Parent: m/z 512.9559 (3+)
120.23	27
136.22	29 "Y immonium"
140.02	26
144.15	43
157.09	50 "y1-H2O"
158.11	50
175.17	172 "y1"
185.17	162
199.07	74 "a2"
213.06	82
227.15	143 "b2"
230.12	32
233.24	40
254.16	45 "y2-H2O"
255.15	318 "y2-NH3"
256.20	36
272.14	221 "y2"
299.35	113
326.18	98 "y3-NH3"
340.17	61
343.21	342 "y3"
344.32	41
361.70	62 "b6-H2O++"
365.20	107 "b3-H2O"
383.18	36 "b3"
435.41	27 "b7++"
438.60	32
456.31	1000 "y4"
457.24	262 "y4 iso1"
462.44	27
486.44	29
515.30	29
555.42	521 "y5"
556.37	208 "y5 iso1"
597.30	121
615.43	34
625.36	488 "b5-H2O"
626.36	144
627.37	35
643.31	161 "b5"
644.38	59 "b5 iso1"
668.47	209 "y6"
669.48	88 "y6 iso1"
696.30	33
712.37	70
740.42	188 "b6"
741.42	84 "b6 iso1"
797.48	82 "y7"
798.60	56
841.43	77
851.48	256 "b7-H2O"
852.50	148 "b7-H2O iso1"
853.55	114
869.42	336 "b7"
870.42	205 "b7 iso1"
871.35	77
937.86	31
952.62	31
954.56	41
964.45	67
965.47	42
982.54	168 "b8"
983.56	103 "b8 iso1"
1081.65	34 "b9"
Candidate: EPRPYPELVLAPR (0.99)
Modifications: none; Precursor mass error: -0.1 ppm; Share of listed intensity explained: 78%; Bonds covered: 10 of 12; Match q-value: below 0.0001

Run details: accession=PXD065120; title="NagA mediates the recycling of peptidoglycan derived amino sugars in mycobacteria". The sample originates from Mycolicibacterium smegmatis. Sample conditions: material: whole cells; medium: Middlebrook 7H9; time: mid-exponential phase (OD600 0.8); genotype: wild type. Protein digestion was performed with trypsin. Tandem mass spectra were obtained on Orbitrap Fusion. Fragment m/z values are accurate only to about 0.5.